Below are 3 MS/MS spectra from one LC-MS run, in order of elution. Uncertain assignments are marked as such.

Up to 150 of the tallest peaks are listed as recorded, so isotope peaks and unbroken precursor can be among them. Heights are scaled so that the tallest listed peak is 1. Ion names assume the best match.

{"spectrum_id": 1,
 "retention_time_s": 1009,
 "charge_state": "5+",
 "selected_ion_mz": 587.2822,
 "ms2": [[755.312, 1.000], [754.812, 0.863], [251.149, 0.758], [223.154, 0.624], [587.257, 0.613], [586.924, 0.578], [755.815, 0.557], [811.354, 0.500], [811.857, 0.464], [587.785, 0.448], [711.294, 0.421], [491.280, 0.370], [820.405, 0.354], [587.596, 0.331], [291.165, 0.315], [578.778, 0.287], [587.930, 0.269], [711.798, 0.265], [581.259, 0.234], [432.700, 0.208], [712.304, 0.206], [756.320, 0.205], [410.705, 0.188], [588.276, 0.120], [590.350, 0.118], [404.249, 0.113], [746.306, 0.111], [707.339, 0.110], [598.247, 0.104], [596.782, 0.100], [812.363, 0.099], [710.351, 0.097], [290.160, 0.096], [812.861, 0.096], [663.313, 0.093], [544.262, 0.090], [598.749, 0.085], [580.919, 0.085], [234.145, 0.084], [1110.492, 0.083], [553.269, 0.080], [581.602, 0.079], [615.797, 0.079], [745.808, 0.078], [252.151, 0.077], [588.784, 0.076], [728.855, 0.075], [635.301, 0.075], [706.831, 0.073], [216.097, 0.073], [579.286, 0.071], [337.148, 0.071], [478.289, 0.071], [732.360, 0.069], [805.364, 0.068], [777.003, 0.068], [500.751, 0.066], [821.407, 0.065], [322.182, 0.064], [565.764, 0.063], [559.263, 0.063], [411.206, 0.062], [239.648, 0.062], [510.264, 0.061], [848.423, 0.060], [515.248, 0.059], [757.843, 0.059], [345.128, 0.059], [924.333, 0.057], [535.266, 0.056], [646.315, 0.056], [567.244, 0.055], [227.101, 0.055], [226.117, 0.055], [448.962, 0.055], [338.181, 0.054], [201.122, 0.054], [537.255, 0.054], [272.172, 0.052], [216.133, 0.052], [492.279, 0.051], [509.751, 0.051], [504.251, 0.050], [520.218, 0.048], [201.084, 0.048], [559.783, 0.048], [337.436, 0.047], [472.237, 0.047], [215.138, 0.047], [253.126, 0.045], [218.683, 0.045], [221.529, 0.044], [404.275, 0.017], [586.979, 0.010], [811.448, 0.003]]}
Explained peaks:
234.145: y2
291.165: y3
404.249: y4
491.280: y5
590.350: y6
848.423: y8
1110.492: y10
663.313: y12(2+)
706.831: y13(2+)
820.405: b7
410.705: b7(2+)
509.751: b9(2+)
553.269: b10(2+)
596.782: b11(2+)
710.351: b13(2+)
216.133: y2-18
805.364: y15-18(2+)
500.751: b9-18(2+)
544.262: b10-18(2+)
411.206: b7(2+) 13C
492.279: y5 13C
707.339: y13(2+) 13C
821.407: b7 13C
Call: (cam)-KPQSHGQPTSSINTSSKM(ox)DEEVSLGSK
How sure: less likely
Alternative assignments: KPQSH(cam)GQPTSSINTSSKM(ox)DEEVSLGSK, less likely

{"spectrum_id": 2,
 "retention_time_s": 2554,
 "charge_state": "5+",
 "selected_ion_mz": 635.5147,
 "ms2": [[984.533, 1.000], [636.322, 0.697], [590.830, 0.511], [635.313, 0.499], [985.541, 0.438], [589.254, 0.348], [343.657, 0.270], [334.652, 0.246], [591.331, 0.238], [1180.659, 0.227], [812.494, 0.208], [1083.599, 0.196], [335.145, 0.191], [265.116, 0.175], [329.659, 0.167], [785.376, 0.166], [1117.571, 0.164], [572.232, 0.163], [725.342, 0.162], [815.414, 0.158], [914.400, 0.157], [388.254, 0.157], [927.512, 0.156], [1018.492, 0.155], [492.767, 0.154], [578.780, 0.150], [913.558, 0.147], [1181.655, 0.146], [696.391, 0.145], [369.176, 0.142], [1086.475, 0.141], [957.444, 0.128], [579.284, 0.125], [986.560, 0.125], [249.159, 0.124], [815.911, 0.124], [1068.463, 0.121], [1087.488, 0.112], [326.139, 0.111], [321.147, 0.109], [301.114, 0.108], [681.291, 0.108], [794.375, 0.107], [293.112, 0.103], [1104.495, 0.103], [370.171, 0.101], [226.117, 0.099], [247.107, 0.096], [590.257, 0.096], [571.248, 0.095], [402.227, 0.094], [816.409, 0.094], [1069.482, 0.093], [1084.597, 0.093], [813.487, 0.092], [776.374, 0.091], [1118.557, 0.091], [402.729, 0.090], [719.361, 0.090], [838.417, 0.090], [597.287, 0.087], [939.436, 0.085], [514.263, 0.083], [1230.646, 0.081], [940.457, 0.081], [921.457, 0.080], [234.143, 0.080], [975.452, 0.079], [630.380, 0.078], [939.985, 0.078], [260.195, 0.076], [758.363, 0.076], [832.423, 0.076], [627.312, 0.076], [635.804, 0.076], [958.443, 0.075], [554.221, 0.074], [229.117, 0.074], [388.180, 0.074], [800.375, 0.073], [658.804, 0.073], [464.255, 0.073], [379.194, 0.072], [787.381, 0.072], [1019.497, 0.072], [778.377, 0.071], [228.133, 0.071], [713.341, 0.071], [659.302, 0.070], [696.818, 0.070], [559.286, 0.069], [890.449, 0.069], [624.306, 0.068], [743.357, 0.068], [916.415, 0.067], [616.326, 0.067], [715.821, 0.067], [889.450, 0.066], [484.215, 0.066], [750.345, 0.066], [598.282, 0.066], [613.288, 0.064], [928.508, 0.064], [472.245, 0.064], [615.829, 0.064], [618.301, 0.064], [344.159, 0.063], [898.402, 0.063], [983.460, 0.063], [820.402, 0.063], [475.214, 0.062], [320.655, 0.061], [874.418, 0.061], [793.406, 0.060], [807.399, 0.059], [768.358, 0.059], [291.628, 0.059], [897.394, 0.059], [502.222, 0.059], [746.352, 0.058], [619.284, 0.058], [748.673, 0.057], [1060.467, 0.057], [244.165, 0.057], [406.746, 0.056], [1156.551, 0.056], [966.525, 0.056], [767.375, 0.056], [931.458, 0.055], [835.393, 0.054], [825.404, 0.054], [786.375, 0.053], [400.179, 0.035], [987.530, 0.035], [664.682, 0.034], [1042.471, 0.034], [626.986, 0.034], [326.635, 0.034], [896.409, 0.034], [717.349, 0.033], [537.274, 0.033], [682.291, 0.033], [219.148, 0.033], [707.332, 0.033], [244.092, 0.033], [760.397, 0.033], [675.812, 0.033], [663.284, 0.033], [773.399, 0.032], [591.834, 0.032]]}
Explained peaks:
234.143: y2
760.397: y6
889.450: y7
1018.492: y8
1117.571: y9
559.286: y9(2+)
1230.646: y10
615.829: y10(2+)
815.414: y14(2+)
514.263: b9(2+)
1156.551: b10
578.780: b10(2+)
658.804: b11(2+)
715.821: b12(2+)
778.377: y13-17(2+)
635.313: precursor(5+)
579.284: b10(2+) 13C
616.326: y10(2+) 13C
659.302: b11(2+) 13C
815.911: y14(2+) 13C
816.409: y14(2+) 13C2
890.449: y7 13C
1019.497: y8 13C
Call: KYLAHDELGEC(cam)NIGDQVLVEEC(cam)RPLSK picked at isotope +1
How sure: highly likely

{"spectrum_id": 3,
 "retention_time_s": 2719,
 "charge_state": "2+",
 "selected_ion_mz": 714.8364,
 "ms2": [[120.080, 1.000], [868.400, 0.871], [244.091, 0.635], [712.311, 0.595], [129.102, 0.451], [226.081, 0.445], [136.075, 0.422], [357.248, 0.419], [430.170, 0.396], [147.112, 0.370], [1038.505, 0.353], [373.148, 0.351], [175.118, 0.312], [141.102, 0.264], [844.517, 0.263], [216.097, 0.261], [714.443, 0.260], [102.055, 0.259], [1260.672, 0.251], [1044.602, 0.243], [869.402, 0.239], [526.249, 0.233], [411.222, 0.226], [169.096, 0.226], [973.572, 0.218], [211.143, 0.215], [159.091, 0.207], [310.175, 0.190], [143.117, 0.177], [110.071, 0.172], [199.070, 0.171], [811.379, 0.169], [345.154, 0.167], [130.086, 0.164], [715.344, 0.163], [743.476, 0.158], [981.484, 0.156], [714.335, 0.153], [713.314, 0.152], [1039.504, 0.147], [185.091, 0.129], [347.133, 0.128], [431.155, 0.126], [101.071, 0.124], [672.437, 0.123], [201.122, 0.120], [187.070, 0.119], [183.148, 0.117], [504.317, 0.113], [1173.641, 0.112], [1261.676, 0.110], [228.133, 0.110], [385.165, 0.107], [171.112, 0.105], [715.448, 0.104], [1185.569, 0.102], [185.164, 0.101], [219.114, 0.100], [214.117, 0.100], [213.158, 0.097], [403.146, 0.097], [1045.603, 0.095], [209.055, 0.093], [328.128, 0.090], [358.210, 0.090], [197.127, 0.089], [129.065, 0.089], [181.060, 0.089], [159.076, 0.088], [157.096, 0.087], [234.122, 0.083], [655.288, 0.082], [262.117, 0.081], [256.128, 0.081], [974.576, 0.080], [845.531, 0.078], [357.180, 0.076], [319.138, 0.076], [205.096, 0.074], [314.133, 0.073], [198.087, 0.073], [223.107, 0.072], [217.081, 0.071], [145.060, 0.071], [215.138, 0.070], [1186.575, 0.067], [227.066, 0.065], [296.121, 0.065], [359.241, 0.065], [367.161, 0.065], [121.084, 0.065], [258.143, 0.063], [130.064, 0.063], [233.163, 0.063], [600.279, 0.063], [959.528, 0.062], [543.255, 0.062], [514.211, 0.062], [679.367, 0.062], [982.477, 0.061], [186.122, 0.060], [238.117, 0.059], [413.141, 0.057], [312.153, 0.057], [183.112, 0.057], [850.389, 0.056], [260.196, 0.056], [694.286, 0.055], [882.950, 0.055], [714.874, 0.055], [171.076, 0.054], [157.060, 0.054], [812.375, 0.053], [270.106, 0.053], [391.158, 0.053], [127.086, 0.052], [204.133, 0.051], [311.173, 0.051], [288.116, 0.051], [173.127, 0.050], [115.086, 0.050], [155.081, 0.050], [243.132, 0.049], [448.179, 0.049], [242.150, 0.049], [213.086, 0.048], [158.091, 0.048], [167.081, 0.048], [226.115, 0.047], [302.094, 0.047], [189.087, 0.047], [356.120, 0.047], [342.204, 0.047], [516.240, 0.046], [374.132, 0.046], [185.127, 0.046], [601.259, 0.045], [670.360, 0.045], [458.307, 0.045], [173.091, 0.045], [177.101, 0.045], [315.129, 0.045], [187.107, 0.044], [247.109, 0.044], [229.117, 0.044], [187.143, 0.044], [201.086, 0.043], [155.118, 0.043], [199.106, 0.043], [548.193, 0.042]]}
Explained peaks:
147.112: y1
310.175: y2
411.222: y3
526.249: y4
655.288: y5
712.311: y6
811.379: y7
868.400: y8
981.484: y9
1038.505: y10
1185.569: y11
244.091: b2
391.158: b3
448.179: b4
129.102: y1-18
130.086: y1-17
850.389: y8-18
226.081: b2-18
227.066: b2-17
373.148: b3-18
374.132: b3-17
430.170: b4-18
431.155: b4-17
543.255: b5-18
600.279: b6-18
601.259: b6-17
102.055: a1
216.097: a2
143.117: GL-28 internal
157.096: GV internal
159.076: GE-28 internal
171.112: GL internal
177.101: FG-28 internal
187.070: GE internal
189.087: DT-28 internal
199.070: DT-18 internal
205.096: FG internal
214.117: GVG internal
217.081: DT internal
228.133: GLG internal
234.122: NF-28 internal
262.117: NF internal
302.094: GED internal
319.138: NFG internal
403.146: GEDT internal
120.080: imm. F
136.075: imm. Y
121.084: imm. F 13C
713.314: y6 13C
812.375: y7 13C
869.402: y8 13C
1039.504: y10 13C
1186.575: y11 13C
Call: ENFGLGVGEDTYK
How sure: almost certain

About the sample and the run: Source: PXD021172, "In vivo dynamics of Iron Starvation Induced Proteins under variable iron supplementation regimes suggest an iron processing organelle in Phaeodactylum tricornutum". Species: Phaeodactylum tricornutum. Sample details: material: cells. Digested with trypsin. For these measurements the instrument was Q Exactive Plus.